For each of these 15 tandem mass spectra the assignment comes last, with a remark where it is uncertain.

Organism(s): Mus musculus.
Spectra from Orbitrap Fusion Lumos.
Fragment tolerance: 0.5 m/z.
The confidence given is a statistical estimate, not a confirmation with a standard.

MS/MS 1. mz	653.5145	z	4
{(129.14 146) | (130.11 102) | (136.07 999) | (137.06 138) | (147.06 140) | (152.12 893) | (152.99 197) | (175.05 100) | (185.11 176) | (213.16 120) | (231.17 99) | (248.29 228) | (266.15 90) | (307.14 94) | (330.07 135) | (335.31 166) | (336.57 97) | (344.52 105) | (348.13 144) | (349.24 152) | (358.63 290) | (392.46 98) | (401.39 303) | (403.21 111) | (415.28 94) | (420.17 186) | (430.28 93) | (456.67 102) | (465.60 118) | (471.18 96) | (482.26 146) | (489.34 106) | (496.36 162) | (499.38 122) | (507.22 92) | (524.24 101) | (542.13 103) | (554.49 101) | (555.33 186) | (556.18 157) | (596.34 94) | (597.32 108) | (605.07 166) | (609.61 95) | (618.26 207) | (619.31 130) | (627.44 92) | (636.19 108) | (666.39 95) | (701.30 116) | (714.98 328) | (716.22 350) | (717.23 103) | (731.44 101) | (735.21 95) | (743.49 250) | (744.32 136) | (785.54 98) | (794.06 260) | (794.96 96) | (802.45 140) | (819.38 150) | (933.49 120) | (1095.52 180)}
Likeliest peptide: KHS(+79.97)PGEITGPGGHFMTSDS(+79.97)S(+79.97)LTK [0.45] / KHS(+79.97)PGEITGPGGHFMT(+79.97)SDSS(+79.97)LTK [0.15] / KHS(+79.97)PGEITGPGGHFMTS(+79.97)DSS(+79.97)LTK [0.10] / KHS(+79.97)PGEITGPGGHFMT(+79.97)SDS(+79.97)SLTK [0.05]
Same sequence; the site is what is uncertain.
Peak labels (first sequence): 716.22 [b6], 358.63 [b6++], 248.29 [y2], 618.26 [b6-H3PO4], 129.14 [y1-H2O], 147.06 [y1], 597.32 [y5-H3PO4], 489.34 [b5-H3PO4], 717.23 [b6 isotope], 731.44 [b7-H3PO4], 231.17 [y2-NH3], 415.28 [b7++ or b3-H2O], 430.28 [y4-H3PO4], 266.15 [b2]

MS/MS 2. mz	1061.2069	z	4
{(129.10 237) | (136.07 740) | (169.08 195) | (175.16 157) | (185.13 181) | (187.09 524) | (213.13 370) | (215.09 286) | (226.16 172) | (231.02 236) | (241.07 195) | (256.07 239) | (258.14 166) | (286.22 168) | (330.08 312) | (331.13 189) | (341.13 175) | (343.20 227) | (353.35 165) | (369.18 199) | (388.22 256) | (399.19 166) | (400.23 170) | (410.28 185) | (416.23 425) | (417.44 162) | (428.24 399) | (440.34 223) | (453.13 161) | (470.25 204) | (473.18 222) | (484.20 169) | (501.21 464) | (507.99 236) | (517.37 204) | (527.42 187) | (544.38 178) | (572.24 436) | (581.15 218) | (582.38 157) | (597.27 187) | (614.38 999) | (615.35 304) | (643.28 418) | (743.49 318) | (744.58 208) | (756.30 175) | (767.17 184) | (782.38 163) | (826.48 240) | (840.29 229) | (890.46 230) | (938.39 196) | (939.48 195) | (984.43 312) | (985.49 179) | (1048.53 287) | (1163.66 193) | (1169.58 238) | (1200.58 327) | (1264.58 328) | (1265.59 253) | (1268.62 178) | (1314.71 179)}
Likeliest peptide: not identified

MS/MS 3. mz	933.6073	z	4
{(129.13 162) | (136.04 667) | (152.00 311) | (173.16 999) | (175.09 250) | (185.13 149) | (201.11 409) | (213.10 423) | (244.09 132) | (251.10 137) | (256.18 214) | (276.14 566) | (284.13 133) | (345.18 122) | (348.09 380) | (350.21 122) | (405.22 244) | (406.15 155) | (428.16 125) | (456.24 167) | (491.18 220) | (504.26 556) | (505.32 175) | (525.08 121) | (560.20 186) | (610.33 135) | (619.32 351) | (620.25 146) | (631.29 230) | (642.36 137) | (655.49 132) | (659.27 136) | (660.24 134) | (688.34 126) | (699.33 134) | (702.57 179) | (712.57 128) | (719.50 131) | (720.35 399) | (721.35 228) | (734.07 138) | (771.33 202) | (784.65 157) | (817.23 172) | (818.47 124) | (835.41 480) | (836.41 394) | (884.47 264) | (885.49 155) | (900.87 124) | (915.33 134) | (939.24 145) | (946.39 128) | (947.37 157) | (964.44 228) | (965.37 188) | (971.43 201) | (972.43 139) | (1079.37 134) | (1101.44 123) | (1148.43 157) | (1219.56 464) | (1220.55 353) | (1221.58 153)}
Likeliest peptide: unassigned

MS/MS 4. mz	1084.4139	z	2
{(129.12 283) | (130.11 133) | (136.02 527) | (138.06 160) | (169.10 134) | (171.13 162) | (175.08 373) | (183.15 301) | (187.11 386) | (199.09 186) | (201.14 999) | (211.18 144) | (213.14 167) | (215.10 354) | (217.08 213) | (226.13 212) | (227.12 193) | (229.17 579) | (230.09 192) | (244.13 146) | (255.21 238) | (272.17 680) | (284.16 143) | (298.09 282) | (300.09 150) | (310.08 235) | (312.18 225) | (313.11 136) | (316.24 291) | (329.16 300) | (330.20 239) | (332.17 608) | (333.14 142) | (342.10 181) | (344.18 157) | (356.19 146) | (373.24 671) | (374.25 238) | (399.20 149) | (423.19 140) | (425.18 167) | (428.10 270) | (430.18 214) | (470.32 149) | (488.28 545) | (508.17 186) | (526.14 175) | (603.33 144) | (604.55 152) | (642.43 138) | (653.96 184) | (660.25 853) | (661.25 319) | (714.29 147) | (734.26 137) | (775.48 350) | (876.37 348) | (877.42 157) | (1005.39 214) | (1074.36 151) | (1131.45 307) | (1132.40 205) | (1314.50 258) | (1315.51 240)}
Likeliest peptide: unassigned

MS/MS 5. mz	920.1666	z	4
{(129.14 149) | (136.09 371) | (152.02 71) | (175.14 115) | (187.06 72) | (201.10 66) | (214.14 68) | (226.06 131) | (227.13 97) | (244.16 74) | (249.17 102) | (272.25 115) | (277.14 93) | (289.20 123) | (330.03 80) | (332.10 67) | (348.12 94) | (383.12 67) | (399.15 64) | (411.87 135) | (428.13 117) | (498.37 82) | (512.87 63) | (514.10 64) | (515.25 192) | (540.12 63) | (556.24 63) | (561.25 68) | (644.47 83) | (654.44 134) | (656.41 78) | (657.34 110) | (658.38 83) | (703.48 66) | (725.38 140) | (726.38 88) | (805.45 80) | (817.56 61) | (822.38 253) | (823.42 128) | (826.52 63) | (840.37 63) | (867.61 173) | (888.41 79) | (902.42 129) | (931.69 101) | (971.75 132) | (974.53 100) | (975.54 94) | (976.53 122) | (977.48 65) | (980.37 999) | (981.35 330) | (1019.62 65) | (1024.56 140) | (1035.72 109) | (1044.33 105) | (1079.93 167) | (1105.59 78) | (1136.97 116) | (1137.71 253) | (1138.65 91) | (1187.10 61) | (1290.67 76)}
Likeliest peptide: none found

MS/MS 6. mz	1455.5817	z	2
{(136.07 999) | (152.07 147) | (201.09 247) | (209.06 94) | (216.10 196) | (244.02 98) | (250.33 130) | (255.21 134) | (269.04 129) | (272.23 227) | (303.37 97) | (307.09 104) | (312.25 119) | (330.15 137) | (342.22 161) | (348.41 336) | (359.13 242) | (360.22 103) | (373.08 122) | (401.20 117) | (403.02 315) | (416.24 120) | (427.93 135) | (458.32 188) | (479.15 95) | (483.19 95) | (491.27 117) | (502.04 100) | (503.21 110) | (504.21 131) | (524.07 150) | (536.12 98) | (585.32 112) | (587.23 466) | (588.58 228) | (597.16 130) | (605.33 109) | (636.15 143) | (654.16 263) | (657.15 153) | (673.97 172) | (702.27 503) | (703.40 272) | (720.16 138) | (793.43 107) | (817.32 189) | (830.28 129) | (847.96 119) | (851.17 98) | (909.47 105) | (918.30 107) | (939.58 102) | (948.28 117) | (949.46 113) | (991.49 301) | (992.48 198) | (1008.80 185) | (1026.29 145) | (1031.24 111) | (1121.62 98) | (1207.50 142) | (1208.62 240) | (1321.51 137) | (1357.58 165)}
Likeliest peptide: unassigned

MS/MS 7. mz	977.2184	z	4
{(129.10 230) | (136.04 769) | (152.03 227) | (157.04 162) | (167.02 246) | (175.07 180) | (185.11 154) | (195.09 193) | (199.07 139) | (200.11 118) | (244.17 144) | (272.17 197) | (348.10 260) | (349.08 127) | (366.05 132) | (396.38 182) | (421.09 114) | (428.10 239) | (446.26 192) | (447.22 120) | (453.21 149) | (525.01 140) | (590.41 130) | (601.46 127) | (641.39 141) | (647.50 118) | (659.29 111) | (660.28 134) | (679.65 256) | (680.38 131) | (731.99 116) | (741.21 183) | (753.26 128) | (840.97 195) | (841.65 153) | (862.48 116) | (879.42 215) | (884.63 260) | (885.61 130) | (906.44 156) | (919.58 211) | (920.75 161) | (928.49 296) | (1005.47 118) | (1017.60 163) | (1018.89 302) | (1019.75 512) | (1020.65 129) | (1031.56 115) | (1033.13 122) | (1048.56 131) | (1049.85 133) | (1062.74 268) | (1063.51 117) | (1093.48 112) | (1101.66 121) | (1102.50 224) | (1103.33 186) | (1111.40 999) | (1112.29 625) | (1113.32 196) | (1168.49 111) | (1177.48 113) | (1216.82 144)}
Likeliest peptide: no peptide assigned

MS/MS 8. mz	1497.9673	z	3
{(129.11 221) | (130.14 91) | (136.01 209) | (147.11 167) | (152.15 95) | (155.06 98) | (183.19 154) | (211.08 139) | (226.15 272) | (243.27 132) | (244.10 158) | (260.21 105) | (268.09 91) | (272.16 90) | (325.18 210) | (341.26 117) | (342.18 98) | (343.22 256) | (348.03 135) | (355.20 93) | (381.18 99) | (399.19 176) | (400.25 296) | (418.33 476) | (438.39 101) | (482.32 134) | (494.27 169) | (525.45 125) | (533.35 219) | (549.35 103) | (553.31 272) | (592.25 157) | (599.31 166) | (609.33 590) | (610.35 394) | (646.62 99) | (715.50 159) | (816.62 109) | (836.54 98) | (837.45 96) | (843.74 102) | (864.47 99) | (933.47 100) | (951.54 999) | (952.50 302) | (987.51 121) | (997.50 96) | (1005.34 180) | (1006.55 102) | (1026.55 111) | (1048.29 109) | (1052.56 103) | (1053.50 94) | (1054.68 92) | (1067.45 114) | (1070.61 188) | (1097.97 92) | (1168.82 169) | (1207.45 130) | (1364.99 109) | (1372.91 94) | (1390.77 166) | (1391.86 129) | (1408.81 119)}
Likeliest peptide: none found

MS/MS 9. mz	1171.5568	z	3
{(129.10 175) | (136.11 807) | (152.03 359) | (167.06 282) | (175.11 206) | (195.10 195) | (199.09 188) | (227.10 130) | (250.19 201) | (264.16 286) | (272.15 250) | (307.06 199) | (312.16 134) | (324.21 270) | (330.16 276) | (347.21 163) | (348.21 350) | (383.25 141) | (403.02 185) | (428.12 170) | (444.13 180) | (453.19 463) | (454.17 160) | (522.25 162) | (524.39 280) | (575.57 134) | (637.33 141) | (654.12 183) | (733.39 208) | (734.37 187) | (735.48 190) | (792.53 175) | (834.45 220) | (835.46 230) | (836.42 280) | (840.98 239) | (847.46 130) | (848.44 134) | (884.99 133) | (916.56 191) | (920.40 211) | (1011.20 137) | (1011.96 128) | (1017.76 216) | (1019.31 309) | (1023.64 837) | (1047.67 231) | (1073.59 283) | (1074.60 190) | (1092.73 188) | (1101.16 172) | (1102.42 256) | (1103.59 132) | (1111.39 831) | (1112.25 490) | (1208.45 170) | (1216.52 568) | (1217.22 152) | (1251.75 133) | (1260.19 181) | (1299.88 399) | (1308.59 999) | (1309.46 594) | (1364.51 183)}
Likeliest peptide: unassigned

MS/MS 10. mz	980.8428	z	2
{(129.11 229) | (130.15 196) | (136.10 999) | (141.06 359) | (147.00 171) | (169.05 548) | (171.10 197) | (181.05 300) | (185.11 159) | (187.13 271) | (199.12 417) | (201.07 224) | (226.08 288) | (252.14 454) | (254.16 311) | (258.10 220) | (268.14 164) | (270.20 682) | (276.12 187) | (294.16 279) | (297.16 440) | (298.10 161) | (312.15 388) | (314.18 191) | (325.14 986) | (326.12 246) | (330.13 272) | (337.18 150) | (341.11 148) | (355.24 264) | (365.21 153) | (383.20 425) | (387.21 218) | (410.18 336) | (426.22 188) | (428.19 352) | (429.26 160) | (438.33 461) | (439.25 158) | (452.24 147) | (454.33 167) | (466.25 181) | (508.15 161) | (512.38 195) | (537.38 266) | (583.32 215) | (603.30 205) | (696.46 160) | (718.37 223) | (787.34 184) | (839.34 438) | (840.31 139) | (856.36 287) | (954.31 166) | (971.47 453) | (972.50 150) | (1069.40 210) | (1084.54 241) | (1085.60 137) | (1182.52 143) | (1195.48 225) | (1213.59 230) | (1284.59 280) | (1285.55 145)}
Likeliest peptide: APTLAELDS(+79.97)S(+79.97)DS(+79.97)EEEK [0.99]
Species: Mus musculus
Peak labels: 270.20 [b3], 169.05 [b2], 252.14 [b3-H2O], 971.47 [prec-H2O++], 383.20 [b4], 141.06 [a2], 355.24 [a4], 129.11 [y1-H2O], 718.37 [y6-H3PO4], 258.10 [y2-H2O], 387.21 [y3-H2O], 583.32 [b6], 603.30 [y5-H3PO4], 426.22 [a5], 276.12 [y2], 147.00 [y1], 454.33 [b5], 696.46 [b7], 365.21 [b4-H2O]

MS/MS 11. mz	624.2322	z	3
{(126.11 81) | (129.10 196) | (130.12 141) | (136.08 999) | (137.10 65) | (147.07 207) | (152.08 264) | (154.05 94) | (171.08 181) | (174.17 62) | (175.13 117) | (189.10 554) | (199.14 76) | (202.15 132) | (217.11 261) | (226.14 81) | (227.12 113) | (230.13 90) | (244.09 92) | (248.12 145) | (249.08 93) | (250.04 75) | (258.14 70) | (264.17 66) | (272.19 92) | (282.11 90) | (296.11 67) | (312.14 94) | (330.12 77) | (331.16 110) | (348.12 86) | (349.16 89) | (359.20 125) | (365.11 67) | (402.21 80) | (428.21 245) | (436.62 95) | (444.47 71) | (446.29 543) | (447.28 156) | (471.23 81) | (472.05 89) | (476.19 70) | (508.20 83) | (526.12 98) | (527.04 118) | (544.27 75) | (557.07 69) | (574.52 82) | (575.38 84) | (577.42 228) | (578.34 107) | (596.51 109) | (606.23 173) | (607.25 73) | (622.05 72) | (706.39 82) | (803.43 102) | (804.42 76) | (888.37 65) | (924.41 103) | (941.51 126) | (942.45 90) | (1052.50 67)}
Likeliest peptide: SENSSTQS(+79.97)S(+79.97)PEMPTTK [0.30] / SENS(+79.97)STQSS(+79.97)PEMPTTK [0.25] / SENSS(+79.97)TQSS(+79.97)PEMPTTK [0.25] / SENSST(+79.97)QSS(+79.97)PEMPTTK [0.10]
Same sequence; the site is what is uncertain.
Species: Mus musculus
Peak labels (first sequence): 189.10 [a2], 446.29 [y4], 217.11 [b2], 577.42 [y5], 147.07 [y1], 129.10 [y1-H2O], 606.23 [b6], 447.28 [y4 isotope], 248.12 [y2], 175.13 [y3++], 331.16 [b3], 578.34 [y5 isotope], 803.43 [y7], 230.13 [y2-H2O], 349.16 [y3], 706.39 [y6], 402.21 [b8-H3PO4++ or y7++], 199.14 [b2-H2O], 607.25 [b6 isotope]

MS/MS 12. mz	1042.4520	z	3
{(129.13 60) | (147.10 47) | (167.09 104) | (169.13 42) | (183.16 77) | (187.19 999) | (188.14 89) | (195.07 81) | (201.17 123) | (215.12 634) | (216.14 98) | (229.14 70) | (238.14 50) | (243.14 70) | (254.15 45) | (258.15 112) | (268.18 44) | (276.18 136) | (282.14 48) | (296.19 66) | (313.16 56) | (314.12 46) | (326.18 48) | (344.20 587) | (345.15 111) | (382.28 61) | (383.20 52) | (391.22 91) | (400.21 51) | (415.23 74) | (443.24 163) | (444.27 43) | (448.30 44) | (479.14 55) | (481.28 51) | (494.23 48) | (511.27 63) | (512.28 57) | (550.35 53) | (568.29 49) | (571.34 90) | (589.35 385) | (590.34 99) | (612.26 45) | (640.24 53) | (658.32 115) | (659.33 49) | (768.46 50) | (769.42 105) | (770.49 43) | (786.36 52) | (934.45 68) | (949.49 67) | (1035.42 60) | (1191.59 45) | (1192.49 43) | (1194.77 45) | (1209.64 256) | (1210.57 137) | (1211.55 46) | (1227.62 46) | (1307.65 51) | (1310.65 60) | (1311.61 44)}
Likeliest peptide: no reliable match

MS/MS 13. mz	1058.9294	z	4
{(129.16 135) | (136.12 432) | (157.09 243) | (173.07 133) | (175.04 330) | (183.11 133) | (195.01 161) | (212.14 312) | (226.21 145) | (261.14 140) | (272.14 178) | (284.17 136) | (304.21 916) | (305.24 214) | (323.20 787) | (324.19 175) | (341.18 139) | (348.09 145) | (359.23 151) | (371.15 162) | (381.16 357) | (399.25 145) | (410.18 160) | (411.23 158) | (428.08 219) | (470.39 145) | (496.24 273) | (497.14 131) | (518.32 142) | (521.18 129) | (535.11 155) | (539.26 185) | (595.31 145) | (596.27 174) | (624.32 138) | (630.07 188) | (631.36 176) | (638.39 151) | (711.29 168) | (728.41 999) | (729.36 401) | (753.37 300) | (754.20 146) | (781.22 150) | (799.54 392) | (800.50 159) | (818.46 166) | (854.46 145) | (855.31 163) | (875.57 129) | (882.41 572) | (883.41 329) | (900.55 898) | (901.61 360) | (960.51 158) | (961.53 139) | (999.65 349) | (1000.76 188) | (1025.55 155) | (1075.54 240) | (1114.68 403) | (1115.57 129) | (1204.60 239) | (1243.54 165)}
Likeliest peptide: no confident match

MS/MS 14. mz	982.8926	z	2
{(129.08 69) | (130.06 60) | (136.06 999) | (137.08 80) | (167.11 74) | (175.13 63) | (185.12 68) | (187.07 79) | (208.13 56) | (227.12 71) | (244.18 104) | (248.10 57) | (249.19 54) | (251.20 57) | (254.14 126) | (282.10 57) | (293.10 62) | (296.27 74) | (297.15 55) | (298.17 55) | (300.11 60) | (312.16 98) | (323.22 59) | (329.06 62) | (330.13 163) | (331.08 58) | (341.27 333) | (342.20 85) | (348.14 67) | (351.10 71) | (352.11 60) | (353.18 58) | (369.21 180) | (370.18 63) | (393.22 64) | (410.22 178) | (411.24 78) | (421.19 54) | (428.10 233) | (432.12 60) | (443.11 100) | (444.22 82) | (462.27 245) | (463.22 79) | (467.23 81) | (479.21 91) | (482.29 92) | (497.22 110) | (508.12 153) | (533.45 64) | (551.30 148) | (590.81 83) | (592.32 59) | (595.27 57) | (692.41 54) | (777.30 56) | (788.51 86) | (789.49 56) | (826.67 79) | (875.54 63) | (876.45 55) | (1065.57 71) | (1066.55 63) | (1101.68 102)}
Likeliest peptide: unassigned

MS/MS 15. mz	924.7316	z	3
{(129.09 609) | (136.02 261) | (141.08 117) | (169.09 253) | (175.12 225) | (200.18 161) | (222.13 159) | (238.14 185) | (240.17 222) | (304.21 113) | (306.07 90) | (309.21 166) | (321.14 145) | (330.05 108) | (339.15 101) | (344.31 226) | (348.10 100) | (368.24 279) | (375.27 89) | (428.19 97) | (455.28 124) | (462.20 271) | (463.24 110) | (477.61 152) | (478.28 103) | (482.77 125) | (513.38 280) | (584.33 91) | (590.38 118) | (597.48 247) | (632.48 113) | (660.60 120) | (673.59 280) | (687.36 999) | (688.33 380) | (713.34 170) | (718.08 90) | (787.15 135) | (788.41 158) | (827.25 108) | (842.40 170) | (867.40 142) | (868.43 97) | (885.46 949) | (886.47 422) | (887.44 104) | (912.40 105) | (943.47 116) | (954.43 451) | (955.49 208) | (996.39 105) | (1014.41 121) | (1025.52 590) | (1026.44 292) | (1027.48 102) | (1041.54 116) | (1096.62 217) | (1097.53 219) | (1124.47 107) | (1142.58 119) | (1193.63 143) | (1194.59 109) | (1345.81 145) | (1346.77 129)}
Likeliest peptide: AKPAAQSEEETATS(+79.97)PAAS(+79.97)PTPQSAER [0.75] / AKPAAQSEEETAT(+79.97)SPAAS(+79.97)PTPQSAER [0.20]
Same sequence; the site is what is uncertain.
Species: Mus musculus
Peak labels (first sequence): 687.36 [y6], 885.46 [y8], 1025.52 [y10-H3PO4], 954.43 [y9-H3PO4], 886.47 [y8 isotope], 688.33 [y6 isotope], 1026.44 [y10-H3PO4 isotope], 513.38 [y10-H3PO4++], 368.24 [b4], 462.20 [y4], 344.31 [y6++], 175.12 [y1], 1096.62 [y11-H3PO4], 955.49 [y9-H3PO4 isotope], 200.18 [b2], 788.41 [y7], 1193.63 [y12-H3PO4], 867.40 [y8-H2O], 1142.58 [b11], 590.38 [y5], 1041.54 [b10], 304.21 [y2], 463.24 [y4 isotope], 1124.47 [b11-H2O], 912.40 [b9], 375.27 [y3]